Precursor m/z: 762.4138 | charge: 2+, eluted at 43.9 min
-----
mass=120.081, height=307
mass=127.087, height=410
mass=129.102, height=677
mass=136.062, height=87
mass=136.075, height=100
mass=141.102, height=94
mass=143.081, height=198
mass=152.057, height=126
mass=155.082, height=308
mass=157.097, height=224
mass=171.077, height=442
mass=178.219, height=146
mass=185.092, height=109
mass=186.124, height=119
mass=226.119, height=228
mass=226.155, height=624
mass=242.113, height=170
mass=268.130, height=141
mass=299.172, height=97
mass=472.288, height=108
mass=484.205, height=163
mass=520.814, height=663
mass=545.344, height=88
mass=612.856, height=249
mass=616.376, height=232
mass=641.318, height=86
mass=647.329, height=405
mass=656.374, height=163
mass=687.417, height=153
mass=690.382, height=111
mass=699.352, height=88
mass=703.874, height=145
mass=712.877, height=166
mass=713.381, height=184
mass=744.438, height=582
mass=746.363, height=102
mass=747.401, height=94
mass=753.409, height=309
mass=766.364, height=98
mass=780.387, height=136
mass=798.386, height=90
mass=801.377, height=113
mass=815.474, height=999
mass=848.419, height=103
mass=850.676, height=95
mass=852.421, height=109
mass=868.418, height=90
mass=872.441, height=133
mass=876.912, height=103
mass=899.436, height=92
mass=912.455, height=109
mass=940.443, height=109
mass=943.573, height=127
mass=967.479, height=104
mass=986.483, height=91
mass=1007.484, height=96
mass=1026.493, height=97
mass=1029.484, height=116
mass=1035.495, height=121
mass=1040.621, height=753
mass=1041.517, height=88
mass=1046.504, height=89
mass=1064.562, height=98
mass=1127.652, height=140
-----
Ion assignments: 143.081 (AA internal), 185.092 (a2), 226.155 (PK internal), 472.288 (y10^2+), 484.205 (b5), 520.814 (y11^2+), 545.344 (y5), 612.856 (y13^2+), 616.376 (y6), 647.329 (b14^2+), 656.374 (y14^2+), 687.417 (y7), 703.874 (b15^2+), 744.438 (y8), 753.409 (precursor-H2O^2+), 780.387 (b8), 815.474 (y9), 943.573 (y10), 1040.621 (y11), 1127.652 (y12)
Best match: [Gln->pyro-Glu]-QTSPSPKAGAATGRIV (99%)
Chemical formula: C65H110N20O22; Mass error: +1.8 ppm; Cleavages seen: 12 of 15; Precursor neutral mass: 1522.813 Da

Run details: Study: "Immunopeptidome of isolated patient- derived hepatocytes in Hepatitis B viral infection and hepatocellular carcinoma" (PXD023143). Sample source (organism): Homo sapiens. The sample: extract: HLA-I bound peptides (immunoprecipitation). The peptides were analyzed without enzymatic digestion. Fragmentation was carried out by HCD, with Orbitrap Fusion Lumos as the instrument.